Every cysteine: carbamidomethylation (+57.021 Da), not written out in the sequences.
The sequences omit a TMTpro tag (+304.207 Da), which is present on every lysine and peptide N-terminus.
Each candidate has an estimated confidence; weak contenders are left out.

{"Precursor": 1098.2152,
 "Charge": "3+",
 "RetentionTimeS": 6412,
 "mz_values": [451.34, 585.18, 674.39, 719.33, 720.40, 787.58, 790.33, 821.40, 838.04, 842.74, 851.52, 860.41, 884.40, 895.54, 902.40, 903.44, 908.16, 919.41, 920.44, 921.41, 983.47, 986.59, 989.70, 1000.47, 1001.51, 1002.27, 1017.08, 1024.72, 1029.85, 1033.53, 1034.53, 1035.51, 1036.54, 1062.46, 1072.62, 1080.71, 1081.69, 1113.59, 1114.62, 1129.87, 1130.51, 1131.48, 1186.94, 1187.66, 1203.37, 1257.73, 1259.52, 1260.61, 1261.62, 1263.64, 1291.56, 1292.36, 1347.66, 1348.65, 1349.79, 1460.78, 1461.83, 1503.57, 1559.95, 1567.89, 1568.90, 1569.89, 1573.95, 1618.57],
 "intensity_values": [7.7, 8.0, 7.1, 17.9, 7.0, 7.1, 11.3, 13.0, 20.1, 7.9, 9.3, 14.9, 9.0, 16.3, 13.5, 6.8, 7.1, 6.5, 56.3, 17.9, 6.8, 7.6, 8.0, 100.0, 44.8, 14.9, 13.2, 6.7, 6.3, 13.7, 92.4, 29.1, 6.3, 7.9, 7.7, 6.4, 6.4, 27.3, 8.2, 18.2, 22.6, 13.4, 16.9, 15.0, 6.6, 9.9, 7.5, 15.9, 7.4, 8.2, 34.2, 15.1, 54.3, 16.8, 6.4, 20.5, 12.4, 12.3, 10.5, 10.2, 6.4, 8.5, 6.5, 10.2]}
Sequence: ATENTVNPCPDDTLISFLPLAHMFER [confident, 99%]
Chemical formula: C139[13C]7H227N35[15N]2O45S2
Precursor error: +0.3 ppm
Cleavages seen: 17 of 25
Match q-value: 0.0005
Source protein: Long-chain-fatty-acid--CoA ligase 1 (ACSL1, P33121)
Species: Homo sapiens
Observed mass: 3291.624 Da
Peak annotations: 451.34: y3, 674.39: y11²⁺, 719.33: y5, 720.40: b4, 787.58: y13²⁺, 790.33: y6, 821.40: b5, 838.04: y14²⁺, 851.52: b13-H2O²⁺, 860.41: b13²⁺, 895.54: y15²⁺, 902.40: b6-H2O, 920.44: b6, 921.41: b6 13C, 983.47: y8-NH3, 1000.47: y8, 1017.08: b16²⁺, 1034.53: b7, 1035.51: b7 13C, 1072.62: y18-H2O²⁺, 1113.59: y9, 1114.62: y9 13C, 1130.51: y19²⁺, 1186.94: y20²⁺ or b19-H2O²⁺, 1260.61: y10, 1261.62: y10 13C, 1263.64: a9, 1291.56: b9, 1347.66: y11, 1348.65: y11 13C, 1460.78: y12, 1461.83: y12 13C, 1503.57: b11, 1559.95: b25²⁺, 1573.95: y13, 1618.57: b12

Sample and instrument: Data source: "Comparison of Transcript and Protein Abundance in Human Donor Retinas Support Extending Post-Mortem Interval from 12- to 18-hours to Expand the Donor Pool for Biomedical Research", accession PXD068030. The sample analysed here came from Homo sapiens. Conditions of this sample: material: retina (macular punch inferior to fovea); mixed in multiplex: post-mortem interval 12 h and 18 h, 7 donors; fraction: high pH fraction 30% acetonitrile. Proteins were digested with trypsin. The peptide ions were fragmented by CID; the mass spectrometer was Orbitrap Eclipse. Low-resolution MS/MS; allow 0.5 m/z on fragment masses.